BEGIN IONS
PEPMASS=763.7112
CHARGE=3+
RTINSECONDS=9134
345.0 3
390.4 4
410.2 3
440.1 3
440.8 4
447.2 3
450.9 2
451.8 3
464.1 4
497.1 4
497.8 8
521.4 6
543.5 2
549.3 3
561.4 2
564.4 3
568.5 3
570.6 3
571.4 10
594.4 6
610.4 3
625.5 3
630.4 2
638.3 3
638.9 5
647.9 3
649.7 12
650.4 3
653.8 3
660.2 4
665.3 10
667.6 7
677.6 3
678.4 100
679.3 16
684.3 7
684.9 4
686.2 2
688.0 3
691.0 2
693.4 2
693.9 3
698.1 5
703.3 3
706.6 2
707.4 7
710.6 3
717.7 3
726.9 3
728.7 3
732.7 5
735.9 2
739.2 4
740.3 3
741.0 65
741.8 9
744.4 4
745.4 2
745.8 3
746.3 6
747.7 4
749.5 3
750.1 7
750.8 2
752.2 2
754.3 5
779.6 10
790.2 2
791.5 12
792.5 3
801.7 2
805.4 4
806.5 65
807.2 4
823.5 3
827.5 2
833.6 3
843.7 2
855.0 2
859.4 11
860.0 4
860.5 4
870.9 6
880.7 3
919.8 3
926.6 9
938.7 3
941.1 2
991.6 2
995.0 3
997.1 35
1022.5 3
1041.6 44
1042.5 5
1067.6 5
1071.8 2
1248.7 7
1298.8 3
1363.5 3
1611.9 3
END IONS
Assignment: (tmtpro)-AAFANFDPC(cam)SLLPGNLDY, probability 99%
Modifications: a TMTpro tag on the N-terminus and carbamidomethylation on C9 | Chemical formula: C98[13C]7H154N22[15N]2O31S | Calculated mass: 2288.1108 Da | Source protein: Carbonic anhydrase 2 (Ca2, P00920) | Location: 173-190 | Protein's organism: Mus musculus | Observed mass: 2288.112 Da | Termini: one end was not made by the enzyme
Explained peaks: {"410.2": "y3", "678.4": "y6", "791.5": "y7", "991.6": "y9", "1248.7": "y11", "594.4": "b3", "779.6": "b5", "926.6": "b6", "1041.6": "b7", "1298.8": "b9", "649.7": "b9^2", "693.4": "b10^2", "1611.9": "b12", "806.5": "b12^2", "855.0": "b13^2", "997.1": "b16^2", "741.0": "b11-18^2", "679.3": "y6+i", "792.5": "y7+i", "1042.5": "b7+i"}

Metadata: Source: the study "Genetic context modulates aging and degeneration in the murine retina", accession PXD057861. Sample from Mus musculus. The sample: material: retina; mixed conditions: nine mouse strains at 4, 12 and 18 months, both sexes, plus pooled carrier channel. Protein digestion was performed with trypsin. Fragmentation by CID; spectra measured on Orbitrap Eclipse. Fragment m/z values are accurate only to about 0.5.